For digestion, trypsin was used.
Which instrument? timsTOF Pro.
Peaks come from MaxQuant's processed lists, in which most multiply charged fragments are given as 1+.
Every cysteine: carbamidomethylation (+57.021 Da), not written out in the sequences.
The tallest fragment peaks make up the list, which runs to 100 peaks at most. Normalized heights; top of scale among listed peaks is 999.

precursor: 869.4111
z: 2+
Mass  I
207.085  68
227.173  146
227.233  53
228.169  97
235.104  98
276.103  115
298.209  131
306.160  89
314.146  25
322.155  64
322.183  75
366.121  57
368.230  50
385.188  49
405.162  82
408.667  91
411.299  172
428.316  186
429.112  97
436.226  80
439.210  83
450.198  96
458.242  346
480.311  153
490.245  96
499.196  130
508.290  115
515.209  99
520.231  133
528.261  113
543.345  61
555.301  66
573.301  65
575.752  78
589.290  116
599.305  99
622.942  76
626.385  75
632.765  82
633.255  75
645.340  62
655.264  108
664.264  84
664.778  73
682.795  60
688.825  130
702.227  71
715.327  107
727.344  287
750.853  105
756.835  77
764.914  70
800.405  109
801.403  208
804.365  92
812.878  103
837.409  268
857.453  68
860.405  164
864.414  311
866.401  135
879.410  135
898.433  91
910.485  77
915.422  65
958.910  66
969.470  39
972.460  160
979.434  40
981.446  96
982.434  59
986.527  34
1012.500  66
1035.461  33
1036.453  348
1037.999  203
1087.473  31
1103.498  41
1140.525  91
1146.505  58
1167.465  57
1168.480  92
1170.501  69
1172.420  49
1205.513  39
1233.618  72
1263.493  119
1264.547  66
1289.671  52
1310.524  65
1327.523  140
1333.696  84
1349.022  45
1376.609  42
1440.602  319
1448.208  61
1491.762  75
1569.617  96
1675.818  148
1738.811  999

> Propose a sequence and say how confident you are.
ILALCMGN[+0.9840]HELYM[+15.9949]R
Confidence in the match: 99%

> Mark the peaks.
227.173 -> b2, 298.209 -> b3, 322.155 -> y2, 405.162 -> int(LCM), 411.299 -> b4, 458.242 -> int(LALC), 655.264 -> y10-H2O^2, 664.264 -> y10^2, 727.344 -> y5, 800.405 -> y6-CH4SO, 804.365 -> y13-NH3^2, 812.878 -> y13^2, 837.409 -> precursor-CH4SO^2, 860.405 -> precursor-H2O^2, 864.414 -> y6, 972.460 -> y8-CH4SO, 979.434 -> y7, 1036.453 -> y8, 1103.498 -> y9-CH4SO, 1140.525 -> b10, 1327.523 -> y10, 1376.609 -> y11-CH4SO, 1440.602 -> y11

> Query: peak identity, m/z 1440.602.
The ion y11 accounts for m/z 1440.602: the last 11 residues (LCMGNHELYMR), charge 1+.

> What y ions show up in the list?
y2, y5, y6, y7, y8, y10, y11 and y13.